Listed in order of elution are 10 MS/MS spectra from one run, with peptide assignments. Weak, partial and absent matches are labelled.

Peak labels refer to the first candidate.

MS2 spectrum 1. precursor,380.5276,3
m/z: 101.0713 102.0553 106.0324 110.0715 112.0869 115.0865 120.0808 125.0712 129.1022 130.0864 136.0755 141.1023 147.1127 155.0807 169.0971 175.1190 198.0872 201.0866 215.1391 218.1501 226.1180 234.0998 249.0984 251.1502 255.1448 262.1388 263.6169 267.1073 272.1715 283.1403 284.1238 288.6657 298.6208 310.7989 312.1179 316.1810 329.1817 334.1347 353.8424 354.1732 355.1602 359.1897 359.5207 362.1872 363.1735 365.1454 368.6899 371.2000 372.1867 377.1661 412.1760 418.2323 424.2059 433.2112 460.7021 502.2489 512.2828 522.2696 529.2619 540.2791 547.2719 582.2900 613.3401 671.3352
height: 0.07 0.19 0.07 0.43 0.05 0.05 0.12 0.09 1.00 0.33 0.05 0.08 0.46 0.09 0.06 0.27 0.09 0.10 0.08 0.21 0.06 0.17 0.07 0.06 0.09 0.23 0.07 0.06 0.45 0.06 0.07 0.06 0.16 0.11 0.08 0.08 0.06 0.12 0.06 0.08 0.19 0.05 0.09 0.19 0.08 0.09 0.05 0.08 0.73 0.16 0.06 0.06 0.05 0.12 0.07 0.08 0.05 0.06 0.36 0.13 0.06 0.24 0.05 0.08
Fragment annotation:
m/z 102.0553: immonium E
m/z 129.1022: y1-H2O
m/z 130.0864: y1-NH3
m/z 147.1127: y1
m/z 169.0971: b2-NH3
m/z 218.1501: y2
m/z 226.1180: b5-H2O++
m/z 283.1403: b3-H2O
m/z 284.1238: b3-NH3
m/z 312.1179: E[Dehydrated]AE internal
m/z 329.1817: y3-H2O
m/z 354.1732: b4-H2O
m/z 355.1602: b4-NH3
m/z 372.1867: b4
m/z 418.2323: y4
m/z 512.2828: a6
m/z 522.2696: b6-H2O
m/z 529.2619: y5
m/z 540.2791: b6
m/z 582.2900: y6-H2O
m/z 671.3352: y7
Best candidate: KGDAPAAE[Dehydrated]AEAK
Match confidence: 70%
Not ruled out: KGDAPAAEAE[Dehydrated]AK (prob. 10%)
The fragments leave the site open.
Observed mass: 1138.561 Da

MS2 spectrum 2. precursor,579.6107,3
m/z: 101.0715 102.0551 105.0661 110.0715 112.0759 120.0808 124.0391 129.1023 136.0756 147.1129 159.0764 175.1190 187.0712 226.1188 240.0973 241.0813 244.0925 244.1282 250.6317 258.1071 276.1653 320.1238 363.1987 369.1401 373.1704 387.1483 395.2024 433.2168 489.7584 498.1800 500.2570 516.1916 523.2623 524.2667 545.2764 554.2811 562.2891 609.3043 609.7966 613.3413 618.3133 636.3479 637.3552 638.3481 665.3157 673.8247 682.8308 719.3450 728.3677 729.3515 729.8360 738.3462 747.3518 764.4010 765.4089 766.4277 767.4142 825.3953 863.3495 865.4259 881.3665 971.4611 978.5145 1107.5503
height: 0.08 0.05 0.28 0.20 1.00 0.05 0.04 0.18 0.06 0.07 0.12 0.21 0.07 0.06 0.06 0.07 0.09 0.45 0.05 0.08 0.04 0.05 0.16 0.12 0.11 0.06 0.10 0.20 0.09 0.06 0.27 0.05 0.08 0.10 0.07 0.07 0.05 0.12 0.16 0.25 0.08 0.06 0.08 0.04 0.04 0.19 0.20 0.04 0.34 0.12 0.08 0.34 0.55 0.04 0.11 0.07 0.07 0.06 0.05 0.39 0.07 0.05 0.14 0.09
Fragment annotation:
m/z 101.0715: immonium Q
m/z 102.0551: immonium E
m/z 110.0715: immonium H
m/z 175.1190: y1
m/z 226.1188: b2-H2O
m/z 240.0973: EQ-H2O internal
m/z 244.1282: b2
m/z 250.6317: y4++
m/z 258.1071: EQ internal
m/z 276.1653: y2
m/z 363.1987: y3
m/z 369.1401: EEQ-H2O internal
m/z 373.1704: b3
m/z 387.1483: EEQ internal
m/z 433.2168: y7++
m/z 489.7584: y8++
m/z 500.2570: y4
m/z 516.1916: EEQE internal
m/z 545.2764: y9-H2O++
m/z 554.2811: y9++
m/z 609.3043: y10-H2O++
m/z 609.7966: y10-NH3++
m/z 613.3413: y5
m/z 618.3133: y10++
m/z 673.8247: y11-H2O++
m/z 682.8308: y11++
m/z 728.3677: y6
m/z 738.3462: y12-H2O++
m/z 747.3518: y12++
m/z 825.3953: y13++
m/z 865.4259: y7
m/z 978.5145: y8
m/z 1107.5503: y9
Best candidate: SK[Formyl]EEQELHDIHSTR
Match confidence: 85%
Precursor mass error: -1.3 ppm | Intensity explained: 61% | Observed mass: 1735.810 Da

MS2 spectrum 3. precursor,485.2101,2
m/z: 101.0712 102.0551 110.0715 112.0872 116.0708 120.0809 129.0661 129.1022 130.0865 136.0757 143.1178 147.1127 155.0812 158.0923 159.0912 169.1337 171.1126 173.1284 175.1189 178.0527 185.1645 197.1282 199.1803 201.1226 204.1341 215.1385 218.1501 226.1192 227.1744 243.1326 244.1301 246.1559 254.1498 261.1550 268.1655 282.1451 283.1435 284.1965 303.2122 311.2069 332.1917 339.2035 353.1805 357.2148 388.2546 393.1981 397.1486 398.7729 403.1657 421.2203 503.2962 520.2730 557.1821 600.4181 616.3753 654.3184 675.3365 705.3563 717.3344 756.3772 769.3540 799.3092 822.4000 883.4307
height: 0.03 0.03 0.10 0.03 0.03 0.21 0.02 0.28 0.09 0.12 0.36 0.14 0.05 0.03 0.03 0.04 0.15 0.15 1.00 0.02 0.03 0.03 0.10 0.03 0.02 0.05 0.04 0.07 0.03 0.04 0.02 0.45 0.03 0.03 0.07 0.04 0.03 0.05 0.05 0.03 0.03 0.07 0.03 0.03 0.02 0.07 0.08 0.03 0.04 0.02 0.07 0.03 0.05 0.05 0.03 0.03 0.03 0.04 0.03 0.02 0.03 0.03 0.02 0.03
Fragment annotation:
m/z 102.0551: immonium E
m/z 112.0872: immonium R-NH3
m/z 143.1178: a2
m/z 158.0923: y1-NH3
m/z 171.1126: b2
m/z 175.1189: y1
m/z 199.1803: LL-CO internal
m/z 215.1385: LE-CO internal
m/z 227.1744: LL internal
m/z 243.1326: LE internal
m/z 246.1559: y2
m/z 284.1965: b3
m/z 397.1486: y3
m/z 403.1657: LEC[Carbamidomethyl] internal
m/z 557.1821: y4
m/z 799.3092: y6
Best candidate: GLLEC[Carbamidomethyl]C[Trioxidation]AR
Match confidence: 90%
Precursor mass error: +0.1 ppm | Intensity explained: 50% | Observed mass: 968.406 Da

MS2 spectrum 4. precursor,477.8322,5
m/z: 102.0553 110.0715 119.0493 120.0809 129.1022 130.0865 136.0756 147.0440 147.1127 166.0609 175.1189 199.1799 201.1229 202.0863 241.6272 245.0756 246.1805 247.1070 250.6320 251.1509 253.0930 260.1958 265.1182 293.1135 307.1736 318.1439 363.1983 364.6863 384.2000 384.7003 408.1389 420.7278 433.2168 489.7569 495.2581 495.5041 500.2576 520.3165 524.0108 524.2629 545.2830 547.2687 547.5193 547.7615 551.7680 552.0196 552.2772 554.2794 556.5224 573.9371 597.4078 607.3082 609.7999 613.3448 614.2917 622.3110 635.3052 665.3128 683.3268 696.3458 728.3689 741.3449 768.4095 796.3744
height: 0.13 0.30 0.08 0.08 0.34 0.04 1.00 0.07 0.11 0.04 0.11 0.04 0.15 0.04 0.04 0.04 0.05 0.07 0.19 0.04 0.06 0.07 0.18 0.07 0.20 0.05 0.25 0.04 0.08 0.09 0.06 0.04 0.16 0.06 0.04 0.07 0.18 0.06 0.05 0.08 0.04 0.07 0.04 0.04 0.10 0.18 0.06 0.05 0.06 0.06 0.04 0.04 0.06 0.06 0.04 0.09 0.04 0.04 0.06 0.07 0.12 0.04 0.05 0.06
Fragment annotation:
m/z 102.0553: immonium E
m/z 110.0715: immonium H
m/z 136.0756: immonium Y
m/z 175.1189: y1
m/z 241.6272: y4-H2O++
m/z 245.0756: ED internal
m/z 250.6320: y4++
m/z 251.1509: LH internal
m/z 253.0930: HD internal
m/z 265.1182: a2
m/z 293.1135: b2
m/z 307.1736: y5++
m/z 363.1983: y3
m/z 364.6863: y6++
m/z 408.1389: b3
m/z 433.2168: y7++
m/z 489.7569: y8++
m/z 500.2576: y4
m/z 554.2794: y9++
m/z 609.7999: y10-NH3++
m/z 613.3448: y5
m/z 622.3110: y15+++
m/z 728.3689: y6
Best candidate: YEDIKS[Formyl]KEEQELHDIHSTR
Match confidence: 45%
Not ruled out: YEDIK[Formyl]SKEEQELHDIHSTR (prob. 20%); YEDIKSK[Formyl]EEQELHDIHSTR (prob. 20%)
The fragments leave the site open.
Observed mass: 2384.125 Da

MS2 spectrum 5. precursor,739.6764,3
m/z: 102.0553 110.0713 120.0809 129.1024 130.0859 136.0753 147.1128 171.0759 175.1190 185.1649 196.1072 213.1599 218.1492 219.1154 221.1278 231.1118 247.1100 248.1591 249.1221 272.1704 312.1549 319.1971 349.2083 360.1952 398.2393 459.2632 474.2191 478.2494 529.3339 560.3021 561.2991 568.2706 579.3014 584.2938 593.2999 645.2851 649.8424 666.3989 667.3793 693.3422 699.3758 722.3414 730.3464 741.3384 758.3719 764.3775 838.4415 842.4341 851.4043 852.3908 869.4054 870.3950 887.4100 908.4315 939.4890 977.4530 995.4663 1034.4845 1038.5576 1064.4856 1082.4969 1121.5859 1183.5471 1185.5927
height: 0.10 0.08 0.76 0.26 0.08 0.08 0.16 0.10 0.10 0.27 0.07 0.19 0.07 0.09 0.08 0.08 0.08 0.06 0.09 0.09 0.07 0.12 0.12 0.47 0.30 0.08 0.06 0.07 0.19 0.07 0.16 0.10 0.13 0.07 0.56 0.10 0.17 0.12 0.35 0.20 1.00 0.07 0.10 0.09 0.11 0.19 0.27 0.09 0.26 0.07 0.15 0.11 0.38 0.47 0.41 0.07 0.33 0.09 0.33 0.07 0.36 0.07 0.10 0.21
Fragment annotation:
m/z 102.0553: a1
m/z 120.0809: immonium F
m/z 129.1024: y1-H2O
m/z 130.0859: y1-NH3
m/z 147.1128: y1
m/z 221.1278: FT-CO internal
m/z 231.1118: y4-NH3++
m/z 248.1591: y2
m/z 249.1221: FT internal
m/z 349.2083: y3
m/z 474.2191: b4
m/z 478.2494: y4
m/z 568.2706: b10++
m/z 579.3014: y5
m/z 645.2851: b6
m/z 693.3422: y6
m/z 741.3384: b7-NH3
m/z 758.3719: b7
m/z 764.3775: y7
m/z 851.4043: y8
m/z 869.4054: b8-H2O
m/z 870.3950: b17++
m/z 887.4100: b8
m/z 908.4315: y9
m/z 977.4530: y10-H2O
m/z 995.4663: y10
m/z 1034.4845: b9
m/z 1064.4856: y11-H2O
m/z 1082.4969: y11
m/z 1183.5471: y12
Best candidate: [Formyl]-TKSENGLEFTSSGSANTETTK
Match confidence: 45%
Not ruled out: TKS[Formyl]ENGLEFTSSGSANTETTK (prob. 30%); T[Formyl]KSENGLEFTSSGSANTETTK (prob. 10%)
The fragments leave the site open.
Observed mass: 2216.007 Da

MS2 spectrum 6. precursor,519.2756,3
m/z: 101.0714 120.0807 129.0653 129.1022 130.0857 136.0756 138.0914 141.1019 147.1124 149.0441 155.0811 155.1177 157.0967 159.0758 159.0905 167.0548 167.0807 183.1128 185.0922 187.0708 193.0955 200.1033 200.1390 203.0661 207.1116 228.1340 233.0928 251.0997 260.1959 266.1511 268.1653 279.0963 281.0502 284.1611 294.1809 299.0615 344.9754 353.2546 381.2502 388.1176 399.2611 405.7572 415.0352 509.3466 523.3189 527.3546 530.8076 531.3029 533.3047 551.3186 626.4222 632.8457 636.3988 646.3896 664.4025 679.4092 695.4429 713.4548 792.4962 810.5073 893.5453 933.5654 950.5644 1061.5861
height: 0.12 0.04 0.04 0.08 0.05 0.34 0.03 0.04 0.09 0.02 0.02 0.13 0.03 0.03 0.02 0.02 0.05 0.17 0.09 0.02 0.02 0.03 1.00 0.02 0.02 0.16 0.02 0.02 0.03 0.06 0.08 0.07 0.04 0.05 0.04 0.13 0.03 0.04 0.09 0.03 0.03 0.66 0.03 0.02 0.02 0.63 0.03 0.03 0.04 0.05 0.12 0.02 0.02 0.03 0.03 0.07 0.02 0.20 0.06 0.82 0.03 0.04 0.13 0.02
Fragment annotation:
m/z 101.0714: a2
m/z 120.0807: immonium F
m/z 129.0653: b2
m/z 129.1022: y1-H2O
m/z 130.0857: y1-NH3
m/z 136.0756: immonium Y
m/z 147.1124: y1
m/z 294.1809: y2
m/z 530.8076: y9-H2O++
m/z 531.3029: y9-NH3++
m/z 632.8457: y11++
m/z 679.4092: y5
m/z 792.4962: y6
m/z 893.5453: y7
m/z 950.5644: y8
m/z 1061.5861: y9-NH3
Best candidate: GAYDAQGTLSK[Carbamidomethyl]IFK
Match confidence: 70%
Observed mass: 1554.805 Da

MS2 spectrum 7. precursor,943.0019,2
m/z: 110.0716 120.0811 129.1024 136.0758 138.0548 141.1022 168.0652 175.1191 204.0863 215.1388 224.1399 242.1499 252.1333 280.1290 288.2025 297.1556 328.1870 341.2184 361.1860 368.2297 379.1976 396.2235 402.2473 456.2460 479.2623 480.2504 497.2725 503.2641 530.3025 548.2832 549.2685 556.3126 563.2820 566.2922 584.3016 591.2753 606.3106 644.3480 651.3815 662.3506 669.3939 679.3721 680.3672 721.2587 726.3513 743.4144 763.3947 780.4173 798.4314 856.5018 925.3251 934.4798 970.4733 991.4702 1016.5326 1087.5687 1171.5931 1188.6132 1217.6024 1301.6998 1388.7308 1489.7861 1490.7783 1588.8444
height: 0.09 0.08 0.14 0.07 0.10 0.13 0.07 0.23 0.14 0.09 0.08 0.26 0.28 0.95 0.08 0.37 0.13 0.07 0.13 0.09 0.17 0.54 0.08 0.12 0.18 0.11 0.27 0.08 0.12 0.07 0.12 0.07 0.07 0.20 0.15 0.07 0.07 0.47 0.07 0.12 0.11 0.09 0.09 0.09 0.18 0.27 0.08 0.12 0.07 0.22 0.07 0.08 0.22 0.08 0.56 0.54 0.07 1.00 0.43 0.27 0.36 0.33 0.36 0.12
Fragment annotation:
m/z 175.1191: y1
m/z 215.1388: LT internal
m/z 280.1290: b3-NH3
m/z 288.2025: y2
m/z 297.1556: b3
m/z 368.2297: a4
m/z 379.1976: b4-NH3
m/z 396.2235: b4
m/z 402.2473: y3
m/z 479.2623: b5-H2O
m/z 480.2504: b5-NH3
m/z 497.2725: b5
m/z 530.3025: y4
m/z 556.3126: a6
m/z 563.2820: b11-NH3++
m/z 566.2922: b6-H2O
m/z 584.3016: b6
m/z 644.3480: y5
m/z 679.3721: b7-H2O
m/z 680.3672: b7-NH3
m/z 743.4144: y6
m/z 780.4173: b8-H2O
m/z 798.4314: b8
m/z 856.5018: y7
m/z 934.4798: parent-NH3++
m/z 1016.5326: y8
m/z 1087.5687: y9
m/z 1171.5931: y10-NH3
m/z 1188.6132: y10
m/z 1301.6998: y11
m/z 1388.7308: y12
m/z 1489.7861: y13
m/z 1490.7783: y13 isotope
m/z 1588.8444: y14
Best candidate: GQ[Ammonia-loss]KVTSLTAC[Carbamidomethyl]LVNQNLR
Match confidence: 30%
Observed mass: 1883.989 Da

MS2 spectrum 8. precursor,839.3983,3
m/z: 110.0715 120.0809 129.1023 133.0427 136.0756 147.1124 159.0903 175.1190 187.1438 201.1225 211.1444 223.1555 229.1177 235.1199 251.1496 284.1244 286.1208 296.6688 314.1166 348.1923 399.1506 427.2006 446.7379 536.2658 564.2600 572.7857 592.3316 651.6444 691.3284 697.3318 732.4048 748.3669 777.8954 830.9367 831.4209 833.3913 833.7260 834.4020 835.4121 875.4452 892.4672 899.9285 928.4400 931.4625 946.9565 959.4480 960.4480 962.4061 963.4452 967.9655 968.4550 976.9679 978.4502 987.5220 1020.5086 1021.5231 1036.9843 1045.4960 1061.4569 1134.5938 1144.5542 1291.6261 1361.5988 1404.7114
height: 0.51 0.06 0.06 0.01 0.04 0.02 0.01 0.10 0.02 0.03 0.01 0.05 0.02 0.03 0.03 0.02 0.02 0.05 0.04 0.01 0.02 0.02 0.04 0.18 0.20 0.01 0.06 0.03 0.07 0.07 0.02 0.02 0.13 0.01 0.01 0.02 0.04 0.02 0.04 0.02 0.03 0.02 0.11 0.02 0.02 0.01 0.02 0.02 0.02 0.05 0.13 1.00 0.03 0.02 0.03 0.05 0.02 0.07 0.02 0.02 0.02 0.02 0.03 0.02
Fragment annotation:
m/z 110.0715: immonium H
m/z 120.0809: immonium F
m/z 133.0427: immonium C(cam)
m/z 175.1190: y1
m/z 223.1555: LH-CO internal
m/z 235.1199: HP internal
m/z 251.1496: LH internal
m/z 284.1244: PGE internal
m/z 286.1208: a3
m/z 296.6688: y4++
m/z 314.1166: b3
m/z 399.1506: PGED internal
m/z 427.2006: b4
m/z 446.7379: y7++
m/z 536.2658: a5
m/z 564.2600: b5
m/z 592.3316: y4
m/z 777.8954: y12++
m/z 833.3913: parent-H2O+++
m/z 833.7260: parent-NH3+++
m/z 835.4121: y13++
m/z 875.4452: y7-NH3
m/z 892.4672: y7
m/z 899.9285: y14++
m/z 928.4400: y15++
m/z 962.4061: b9
m/z 967.9655: y16-H2O++
m/z 968.4550: y16-NH3++
m/z 976.9679: y16++
m/z 1021.5231: y8
m/z 1036.9843: y17-NH3++
m/z 1045.4960: y17++
m/z 1134.5938: y9
Best candidate: C[Pyro-carbamidomethyl]GILHPGEDFLC[Carbamidomethyl]LEGKDFNRR
Match confidence: 70%
Observed mass: 2515.173 Da

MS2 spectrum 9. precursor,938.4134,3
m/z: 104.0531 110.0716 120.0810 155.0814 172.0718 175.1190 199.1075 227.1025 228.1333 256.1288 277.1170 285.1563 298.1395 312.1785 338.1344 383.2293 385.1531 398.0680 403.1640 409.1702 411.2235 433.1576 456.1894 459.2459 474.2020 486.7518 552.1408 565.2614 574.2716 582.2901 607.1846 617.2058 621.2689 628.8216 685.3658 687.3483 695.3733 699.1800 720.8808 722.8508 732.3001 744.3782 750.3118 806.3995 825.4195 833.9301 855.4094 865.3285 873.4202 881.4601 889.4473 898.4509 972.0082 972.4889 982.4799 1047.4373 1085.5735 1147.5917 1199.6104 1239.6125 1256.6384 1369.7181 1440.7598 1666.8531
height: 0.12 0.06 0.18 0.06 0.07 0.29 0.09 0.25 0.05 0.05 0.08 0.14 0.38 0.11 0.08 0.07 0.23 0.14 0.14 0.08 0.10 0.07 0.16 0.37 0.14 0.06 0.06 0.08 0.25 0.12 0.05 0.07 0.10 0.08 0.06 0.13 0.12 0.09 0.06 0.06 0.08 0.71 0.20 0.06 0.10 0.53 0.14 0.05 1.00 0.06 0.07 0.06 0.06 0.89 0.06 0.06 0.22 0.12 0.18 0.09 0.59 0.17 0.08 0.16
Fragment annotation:
m/z 104.0531: immonium M
m/z 110.0716: immonium H
m/z 120.0810: immonium F
m/z 155.0814: PG internal
m/z 172.0718: GN internal
m/z 175.1190: y1
m/z 199.1075: EP-CO internal
m/z 227.1025: EP internal
m/z 228.1333: NL internal
m/z 277.1170: FE internal
m/z 285.1563: LGN internal
m/z 298.1395: PEA internal
m/z 312.1785: y2
m/z 398.0680: b3
m/z 403.1640: PGM[Oxidation]T internal
m/z 411.2235: PEAL internal
m/z 459.2459: y3
m/z 474.2020: PGM[Oxidation]TA internal
m/z 486.7518: y8++
m/z 552.1408: b5
m/z 574.2716: y4
m/z 582.2901: PEALGN internal
m/z 621.2689: PGM[Oxidation]TAF internal
m/z 628.8216: y11++
m/z 685.3658: y12++
m/z 699.1800: b6
m/z 720.8808: y13++
m/z 744.3782: y6
m/z 825.4195: y15-NH3++
m/z 833.9301: y15++
m/z 855.4094: y7-H2O
m/z 873.4202: y7
m/z 889.4473: y16-H2O++
m/z 898.4509: y16++
m/z 972.4889: y8
m/z 1085.5735: y9
m/z 1199.6104: y10
m/z 1239.6125: y11-NH3
m/z 1256.6384: y11
m/z 1369.7181: y12
m/z 1440.7598: y13
m/z 1666.8531: y15
Best candidate: MC[Trioxidation]DPGM[Oxidation]TAFEPEALGNLVEGLDFHR
Match confidence: 45%
Not ruled out: MC[Trioxidation]DP[Oxidation]GMTAFEPEALGNLVEGLDFHR (prob. 40%)
The fragments leave the site open.
Observed mass: 2812.218 Da

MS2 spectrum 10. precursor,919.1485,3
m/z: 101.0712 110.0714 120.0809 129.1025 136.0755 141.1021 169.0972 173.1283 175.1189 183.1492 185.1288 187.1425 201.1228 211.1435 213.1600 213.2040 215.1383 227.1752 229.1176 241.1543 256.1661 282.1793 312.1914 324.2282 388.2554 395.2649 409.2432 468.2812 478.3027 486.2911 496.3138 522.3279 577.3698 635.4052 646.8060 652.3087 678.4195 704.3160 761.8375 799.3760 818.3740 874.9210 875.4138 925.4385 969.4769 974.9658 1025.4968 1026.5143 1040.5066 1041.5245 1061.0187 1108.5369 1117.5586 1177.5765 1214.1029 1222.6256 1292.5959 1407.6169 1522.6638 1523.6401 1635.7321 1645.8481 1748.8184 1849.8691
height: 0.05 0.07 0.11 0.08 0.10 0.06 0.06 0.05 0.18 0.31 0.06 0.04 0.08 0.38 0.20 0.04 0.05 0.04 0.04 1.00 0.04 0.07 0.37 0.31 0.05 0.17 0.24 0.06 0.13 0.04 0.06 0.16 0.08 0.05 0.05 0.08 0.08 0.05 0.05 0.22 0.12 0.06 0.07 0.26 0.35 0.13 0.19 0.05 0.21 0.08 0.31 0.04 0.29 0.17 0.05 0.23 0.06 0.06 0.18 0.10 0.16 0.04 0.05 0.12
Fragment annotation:
m/z 101.0712: immonium Q
m/z 110.0714: immonium H
m/z 120.0809: immonium F
m/z 141.1021: AP-CO internal
m/z 169.0972: AP internal
m/z 173.1283: TV-CO internal
m/z 175.1189: y1
m/z 183.1492: PL-CO internal
m/z 185.1288: LA internal
m/z 187.1425: TI-CO internal
m/z 201.1228: TV internal
m/z 211.1435: PL internal
m/z 213.1600: a2
m/z 215.1383: TI internal
m/z 227.1752: LL internal
m/z 229.1176: LD internal
m/z 241.1543: b2
m/z 282.1793: APL internal
m/z 312.1914: b3
m/z 324.2282: PLL internal
m/z 395.2649: APLL internal
m/z 409.2432: b4
m/z 496.3138: PLLAT internal
m/z 522.3279: b5
m/z 635.4052: b6
m/z 646.8060: y11++
m/z 652.3087: y5
m/z 704.3160: y12++
m/z 761.8375: y13++
m/z 799.3760: y6
m/z 818.3740: y14++
m/z 874.9210: y15++
m/z 925.4385: y16++
m/z 969.4769: y8
m/z 974.9658: y17++
m/z 1025.4968: y18++
m/z 1040.5066: y9
m/z 1061.0187: y19++
m/z 1108.5369: y20-H2O++
m/z 1117.5586: y20++
m/z 1177.5765: y10
m/z 1214.1029: y22-NH3++
m/z 1222.6256: y22++
m/z 1292.5959: y11
m/z 1407.6169: y12
m/z 1522.6638: y13
m/z 1635.7321: y14
m/z 1748.8184: y15
m/z 1849.8691: y16
Best candidate: [Formyl]-LVAPLLATVTILDDDHAGIFSFQDR
Match confidence: 90%
Precursor mass error: +0.3 ppm | Intensity explained: 88% | Observed mass: 2754.424 Da

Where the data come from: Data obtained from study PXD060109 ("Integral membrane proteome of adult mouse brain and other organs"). The sample was taken from Mus musculus. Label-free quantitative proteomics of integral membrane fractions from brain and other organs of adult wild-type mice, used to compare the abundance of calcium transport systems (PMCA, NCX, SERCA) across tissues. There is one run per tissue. Sample details: genotype: wild type; material: forebrain; extract: integral membrane fraction (carbonate-extracted); time: adult. Proteins were subjected to digestion with trypsin.